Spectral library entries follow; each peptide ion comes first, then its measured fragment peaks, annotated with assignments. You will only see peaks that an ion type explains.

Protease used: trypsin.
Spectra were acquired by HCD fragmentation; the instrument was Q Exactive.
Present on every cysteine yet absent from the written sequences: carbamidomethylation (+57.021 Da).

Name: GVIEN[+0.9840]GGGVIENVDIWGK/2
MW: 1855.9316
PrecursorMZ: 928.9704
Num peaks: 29
129.102 80 a2+
130.086 16 y1-NH3+
147.113 24 y1+
157.098 27 b2+
159.092 17 immonium W
186.124 14 y2-H2O+
187.107 11 y2-NH3+
204.134 65 y2+
215.139 22 int(IE-CO)
243.133 41 int(IE)
270.181 48 b3+
287.097 12 int(N[+0.9840]GGG)
390.213 100 y3+
399.226 10 b4+
503.298 33 y4+
554.243 10 b6-NH3+
571.273 17 b6+
610.286 14 b7-H2O+
618.324 49 y5+
628.297 14 b7+
717.388 12 y6+
784.387 10 b9+
831.438 24 y7+
960.475 39 y8+
1073.562 66 y9+
1229.655 10 y11+
1286.673 19 y12+
1343.705 18 y13+
1458.721 22 y14+
Chance of being right: 0.99

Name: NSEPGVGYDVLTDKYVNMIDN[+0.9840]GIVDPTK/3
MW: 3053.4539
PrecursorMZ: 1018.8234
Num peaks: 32
129.103 30 y1-H2O+
130.086 8 y1-NH3+
136.076 10 immonium Y
147.113 18 y1+
155.082 23 int(PG)
171.113 6 int(GI)
174.088 12 a2+
184.072 11 b2-H2O+
185.056 24 b2-NH3+
202.082 41 b2+
248.161 13 y2+
254.150 11 int(PGV)
311.170 8 int(PGVG)
313.115 21 b3-H2O+
314.096 11 b3-NH3+
327.201 8 y3-H2O+
331.125 27 b3+
336.119 8 int(GYD)
345.214 100 y3+
435.190 6 int(VGYD)
460.241 23 y4+
474.238 7 int(PGVGY)
559.310 10 y5+
589.262 18 int(PGVGYD)
729.416 46 y7+
844.442 32 y8+
959.468 30 y9+
1072.552 17 y10+
1203.595 9 y11+
1317.632 16 y12+
1362.682 6 y25++
1579.763 7 y14+
Chance of being right: 0.99